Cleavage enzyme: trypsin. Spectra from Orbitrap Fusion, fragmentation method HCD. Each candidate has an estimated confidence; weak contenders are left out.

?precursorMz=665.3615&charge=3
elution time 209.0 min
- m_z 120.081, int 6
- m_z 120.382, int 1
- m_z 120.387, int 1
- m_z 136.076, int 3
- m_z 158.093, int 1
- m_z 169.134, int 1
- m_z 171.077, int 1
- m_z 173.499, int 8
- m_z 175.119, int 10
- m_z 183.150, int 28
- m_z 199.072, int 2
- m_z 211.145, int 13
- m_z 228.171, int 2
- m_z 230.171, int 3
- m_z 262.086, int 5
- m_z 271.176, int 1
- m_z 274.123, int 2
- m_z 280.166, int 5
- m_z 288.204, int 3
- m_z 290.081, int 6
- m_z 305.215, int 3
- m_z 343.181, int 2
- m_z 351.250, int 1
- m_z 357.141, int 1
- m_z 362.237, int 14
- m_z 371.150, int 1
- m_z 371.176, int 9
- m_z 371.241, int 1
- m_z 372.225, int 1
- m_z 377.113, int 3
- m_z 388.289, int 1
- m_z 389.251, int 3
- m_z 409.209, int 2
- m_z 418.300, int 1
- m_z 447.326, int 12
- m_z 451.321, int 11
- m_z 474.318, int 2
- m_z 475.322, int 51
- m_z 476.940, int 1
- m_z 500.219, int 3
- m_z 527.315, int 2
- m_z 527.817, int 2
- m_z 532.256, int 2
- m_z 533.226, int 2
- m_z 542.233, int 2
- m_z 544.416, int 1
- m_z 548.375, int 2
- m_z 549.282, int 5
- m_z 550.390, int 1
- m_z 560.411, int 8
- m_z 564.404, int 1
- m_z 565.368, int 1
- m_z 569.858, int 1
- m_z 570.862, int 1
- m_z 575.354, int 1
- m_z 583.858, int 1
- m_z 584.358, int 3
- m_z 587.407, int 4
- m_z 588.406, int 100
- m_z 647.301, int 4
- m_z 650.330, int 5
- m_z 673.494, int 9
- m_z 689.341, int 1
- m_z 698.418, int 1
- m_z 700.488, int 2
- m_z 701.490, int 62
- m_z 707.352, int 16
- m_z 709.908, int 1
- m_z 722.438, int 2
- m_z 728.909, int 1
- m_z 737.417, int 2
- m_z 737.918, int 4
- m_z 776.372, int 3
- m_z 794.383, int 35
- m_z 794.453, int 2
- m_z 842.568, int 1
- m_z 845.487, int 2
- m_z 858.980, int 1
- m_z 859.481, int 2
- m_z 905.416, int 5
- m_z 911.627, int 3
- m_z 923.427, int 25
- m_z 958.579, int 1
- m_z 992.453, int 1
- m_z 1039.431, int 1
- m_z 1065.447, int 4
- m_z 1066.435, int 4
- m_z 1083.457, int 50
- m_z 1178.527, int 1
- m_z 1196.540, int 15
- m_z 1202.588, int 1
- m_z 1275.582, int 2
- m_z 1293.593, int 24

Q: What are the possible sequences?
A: (tmtpro)-GILIPLC(cam)ESGTC(cam)TLR
How sure: 99%

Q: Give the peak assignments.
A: 158.093 -> y1-17, 175.119 -> y1, 183.150 -> internal IP-28, 211.145 -> internal IP, 262.086 -> internal TC(cam), 271.176 -> y2-17, 274.123 -> internal LC(cam), 288.204 -> y2, 290.081 -> internal C(cam)E, 305.215 -> tag ion, 362.237 -> b1, 371.176 -> internal PLC(cam), 371.241 -> y3-18, 372.225 -> y3-17, 377.113 -> internal C(cam)ES, 389.251 -> y3, 447.326 -> a2, 475.322 -> b2, 500.219 -> internal PLC(cam)E, 532.256 -> y4-17, 533.226 -> y9-18^2+, 542.233 -> y9^2+, 549.282 -> y4, 560.411 -> a3, 588.406 -> b3, 647.301 -> y11^2+, 650.330 -> y5, 673.494 -> a4, 689.341 -> y6-18, 701.490 -> b4, 707.352 -> y6, 776.372 -> y7-18, 794.383 -> y7, 905.416 -> y8-18, 911.627 -> b6, 923.427 -> y8, 1065.447 -> y9-18, 1066.435 -> y9-17, 1083.457 -> y9, 1178.527 -> y10-18, 1196.540 -> y10, 1275.582 -> y11-18, 1293.593 -> y11

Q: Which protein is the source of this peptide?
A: Bystin (Bysl, O54825), residues 288 to 302.